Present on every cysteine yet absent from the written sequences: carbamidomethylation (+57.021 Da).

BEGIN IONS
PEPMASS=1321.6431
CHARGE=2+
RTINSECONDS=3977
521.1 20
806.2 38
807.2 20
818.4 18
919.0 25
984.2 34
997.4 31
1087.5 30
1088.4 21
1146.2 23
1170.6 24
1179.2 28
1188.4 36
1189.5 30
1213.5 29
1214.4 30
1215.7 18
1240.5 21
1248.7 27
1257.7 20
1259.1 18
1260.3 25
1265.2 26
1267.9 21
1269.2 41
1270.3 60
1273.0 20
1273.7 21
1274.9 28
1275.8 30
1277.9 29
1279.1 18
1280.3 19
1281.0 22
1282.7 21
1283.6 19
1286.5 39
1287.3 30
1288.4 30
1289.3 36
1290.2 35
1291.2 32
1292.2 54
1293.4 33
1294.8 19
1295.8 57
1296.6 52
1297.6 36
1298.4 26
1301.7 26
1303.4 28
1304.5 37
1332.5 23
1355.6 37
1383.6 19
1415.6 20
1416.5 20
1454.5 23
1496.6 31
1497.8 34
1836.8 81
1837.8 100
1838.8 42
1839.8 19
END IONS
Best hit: WVCTSGDPQDLAVTDHLATSVLEK [90%]
Molecular formula: C114H180N30O40S
Mass error: +0.9 ppm
Share of listed intensity explained: 25%
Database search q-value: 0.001
Assignments:
- y9+, 997.4
- y11+, 1213.5
- y13+, 1383.6
- y14+, 1496.6
- y17+, 1836.8
- y17++, 919.0
- y22++, 1179.2
- b7+, 806.2
- b10+, 1146.2
- b23++, 1248.7
- b7+ isotope, 807.2
- y14+ isotope, 1497.8
- y17+ isotope, 1837.8

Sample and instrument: The sample: material: liver. Digestion: trypsin. Spectra were acquired by CID fragmentation. Low-resolution MS/MS; allow 0.5 m/z on fragment masses.